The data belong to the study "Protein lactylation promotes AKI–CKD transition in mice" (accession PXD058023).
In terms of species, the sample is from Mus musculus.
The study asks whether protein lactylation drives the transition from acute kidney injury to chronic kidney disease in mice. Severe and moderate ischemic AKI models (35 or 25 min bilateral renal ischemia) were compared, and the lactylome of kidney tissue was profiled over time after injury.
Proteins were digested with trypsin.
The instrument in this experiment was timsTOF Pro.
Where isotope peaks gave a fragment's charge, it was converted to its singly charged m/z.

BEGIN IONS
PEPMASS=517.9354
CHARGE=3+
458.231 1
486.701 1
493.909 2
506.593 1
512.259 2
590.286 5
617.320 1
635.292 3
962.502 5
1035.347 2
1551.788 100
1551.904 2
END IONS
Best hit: HRDPELK(+86.04)SQAER (tentative, 40%)
Measured neutral mass: 1550.784 Da
Matched peaks: parent+ = 1551.788, y5+ = 590.286, b7+ = 962.502, b5+ = 635.292, parent-NH3+++ = 512.259